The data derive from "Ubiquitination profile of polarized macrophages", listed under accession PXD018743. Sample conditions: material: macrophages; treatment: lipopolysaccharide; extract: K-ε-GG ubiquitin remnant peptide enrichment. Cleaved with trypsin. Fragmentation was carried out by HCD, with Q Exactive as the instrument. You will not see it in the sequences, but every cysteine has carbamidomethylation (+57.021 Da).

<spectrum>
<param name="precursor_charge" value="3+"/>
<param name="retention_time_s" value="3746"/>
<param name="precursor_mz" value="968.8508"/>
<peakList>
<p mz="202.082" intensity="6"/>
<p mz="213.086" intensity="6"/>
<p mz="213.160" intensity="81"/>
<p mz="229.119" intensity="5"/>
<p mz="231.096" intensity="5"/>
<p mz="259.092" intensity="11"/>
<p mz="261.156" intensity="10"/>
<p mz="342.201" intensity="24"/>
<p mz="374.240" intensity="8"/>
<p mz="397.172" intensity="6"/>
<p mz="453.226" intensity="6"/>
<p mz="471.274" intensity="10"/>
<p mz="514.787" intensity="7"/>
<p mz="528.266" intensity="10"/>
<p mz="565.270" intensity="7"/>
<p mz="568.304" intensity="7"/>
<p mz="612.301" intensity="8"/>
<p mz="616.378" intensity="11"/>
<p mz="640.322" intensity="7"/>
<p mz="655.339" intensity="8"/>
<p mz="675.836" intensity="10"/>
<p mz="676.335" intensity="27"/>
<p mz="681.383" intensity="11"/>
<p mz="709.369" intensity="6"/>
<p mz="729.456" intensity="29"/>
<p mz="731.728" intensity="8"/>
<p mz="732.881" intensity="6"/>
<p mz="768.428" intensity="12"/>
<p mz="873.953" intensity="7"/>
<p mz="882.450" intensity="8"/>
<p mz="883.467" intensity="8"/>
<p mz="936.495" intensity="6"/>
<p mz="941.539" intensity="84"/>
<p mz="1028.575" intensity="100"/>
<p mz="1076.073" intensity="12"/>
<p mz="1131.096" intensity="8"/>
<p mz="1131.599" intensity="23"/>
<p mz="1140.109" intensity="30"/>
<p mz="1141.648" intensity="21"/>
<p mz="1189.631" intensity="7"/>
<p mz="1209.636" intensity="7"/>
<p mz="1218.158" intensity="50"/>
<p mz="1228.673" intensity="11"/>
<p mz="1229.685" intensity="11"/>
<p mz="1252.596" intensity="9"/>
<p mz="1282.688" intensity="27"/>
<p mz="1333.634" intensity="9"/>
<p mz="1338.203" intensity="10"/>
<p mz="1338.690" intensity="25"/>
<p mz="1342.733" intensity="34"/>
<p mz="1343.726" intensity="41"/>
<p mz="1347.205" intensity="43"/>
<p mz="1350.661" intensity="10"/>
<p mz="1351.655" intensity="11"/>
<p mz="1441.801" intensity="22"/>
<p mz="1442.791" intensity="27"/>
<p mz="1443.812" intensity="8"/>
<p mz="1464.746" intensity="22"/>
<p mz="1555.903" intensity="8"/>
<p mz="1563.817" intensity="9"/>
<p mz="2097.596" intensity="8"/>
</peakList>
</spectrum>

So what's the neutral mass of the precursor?
2903.531 Da, obtained as 3 × (m/z − 1.00728).

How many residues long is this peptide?
Peptide length = 26 residues.

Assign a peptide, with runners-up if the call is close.
LVEEGVQNATTHAIVNSISPDLK[GG]LNK (firm, 99%)

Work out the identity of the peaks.
261.156	y2+
374.240	y3+
616.378	y4+
729.456	y5+
941.539	y7+
471.274	y7++
1028.575	y8+
514.787	y8++
1141.648	y9+
1342.733	y11+
1441.801	y12+
213.160	b2+
342.201	b3+
528.266	b5+
640.322	b12++
1350.661	b13+
675.836	b13++
882.450	b17++
1131.096	y20-NH3++
1333.634	b13-NH3+
202.082	NS internal
213.086	PD internal
229.119	VE internal
231.096	EE-CO internal
259.092	EE internal
1343.726	y11+ isotope
1351.655	b13+ isotope

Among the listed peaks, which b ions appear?
b2, b3, b5, b12, b13 and b17.

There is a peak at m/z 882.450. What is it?
At m/z 882.450 the ion is b17++, which denotes the first 17 residues (LVEEGVQNATTHAIVNS), charge 2+.

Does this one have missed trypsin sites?
None.